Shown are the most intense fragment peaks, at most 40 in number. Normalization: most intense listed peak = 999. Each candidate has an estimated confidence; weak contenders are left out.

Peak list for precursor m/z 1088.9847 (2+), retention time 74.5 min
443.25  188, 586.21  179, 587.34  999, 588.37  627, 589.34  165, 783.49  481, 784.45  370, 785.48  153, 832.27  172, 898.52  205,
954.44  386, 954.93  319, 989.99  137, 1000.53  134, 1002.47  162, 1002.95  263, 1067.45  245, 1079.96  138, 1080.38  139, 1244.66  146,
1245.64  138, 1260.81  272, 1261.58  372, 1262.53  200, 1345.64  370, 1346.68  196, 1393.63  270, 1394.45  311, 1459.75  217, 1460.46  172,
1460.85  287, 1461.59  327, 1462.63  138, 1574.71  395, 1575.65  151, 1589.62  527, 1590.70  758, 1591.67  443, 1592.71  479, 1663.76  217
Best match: TPAPHVNDSWESGEFYANR - 90%
Formula: C96H133N27O32 | Mass error: -2.8 ppm | Matched intensity: 19% | Bond coverage: 5 of 18 | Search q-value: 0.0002 | Precursor neutral mass: 2175.955 Da | Stretches of unproven order: T1-P2, P4-V6, S9-R19
Assignments: b8 (832.27) | y16^2+ (954.44) | y17^2+ (989.99) | parent-H2O^2+ (1079.96) | y11 (1345.64) | y11 isotope (1346.68) | y12 (1460.85) | y13 (1574.71) | y13 isotope (1575.65)

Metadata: Material from Prymnesium parvum was analysed. Conditions of this sample: strain: 12B1; material: lyophilized cell pellet; extract: tryptic peptides (urea/SDS lysate). The digesting enzyme was trypsin. Spectra from Orbitrap Fusion, fragmentation method CID. Fragments were measured at unit resolution, so match them within 0.5 m/z.